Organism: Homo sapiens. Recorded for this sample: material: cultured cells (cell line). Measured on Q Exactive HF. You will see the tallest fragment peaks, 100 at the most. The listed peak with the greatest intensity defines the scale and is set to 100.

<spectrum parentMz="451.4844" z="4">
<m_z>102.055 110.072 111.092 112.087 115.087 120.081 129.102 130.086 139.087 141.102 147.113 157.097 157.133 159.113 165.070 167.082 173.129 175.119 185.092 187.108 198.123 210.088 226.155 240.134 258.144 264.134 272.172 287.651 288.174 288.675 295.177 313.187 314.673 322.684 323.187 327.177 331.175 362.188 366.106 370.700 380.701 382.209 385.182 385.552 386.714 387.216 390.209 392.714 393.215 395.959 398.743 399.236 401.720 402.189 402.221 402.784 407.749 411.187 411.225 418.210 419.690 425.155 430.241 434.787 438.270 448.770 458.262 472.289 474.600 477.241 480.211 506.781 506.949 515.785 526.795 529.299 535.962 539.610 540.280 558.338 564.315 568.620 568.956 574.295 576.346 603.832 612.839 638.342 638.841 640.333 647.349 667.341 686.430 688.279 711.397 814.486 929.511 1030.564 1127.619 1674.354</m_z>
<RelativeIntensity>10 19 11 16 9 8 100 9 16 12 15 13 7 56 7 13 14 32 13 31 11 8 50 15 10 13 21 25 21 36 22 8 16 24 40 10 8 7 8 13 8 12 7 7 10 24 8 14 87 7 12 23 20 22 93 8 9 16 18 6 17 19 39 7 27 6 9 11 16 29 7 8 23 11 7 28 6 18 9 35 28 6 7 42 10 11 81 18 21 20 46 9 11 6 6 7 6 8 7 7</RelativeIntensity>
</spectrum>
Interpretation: VSPKS[+79.9663]PPTDQKKGTPR
Probability correct: 98%
Modifications: phosphorylation on S5 | Molecular formula: C74H128N23O27P | Theoretical neutral mass: 1801.9088 Da | Backbone bonds with an ion: 13 of 15 | Protein match: Uncharacterized protein KIAA1671 (KIAA1671, Q9BY89) | Stretches of unproven order: K4-S5, G13-T14
Annotated peaks:
ion	m/z
Imm-R-NH3	112.087
a2	159.113
y1	175.119
b2	187.108
y2	272.172
int SPK-H2O	295.177
int SPK	313.187
y13++++	380.701
y7-H2O++	398.743
y7-NH3++	399.236
y7++	407.749
int PPTD	411.187
y4	430.241
y9-H2O++	506.781
y9++	515.785
y14+++	539.610
y5	558.338
y10++	564.315
y15+++	568.620
y15+++ 13C	568.956
y11-H2O++	603.832
y11++	612.839
y12-H3PO4++	647.349
int PPTDQK	667.341
y6	686.430
y13-H3PO4++	711.397
y7	814.486
y8	929.511
y9	1030.564
y10	1127.619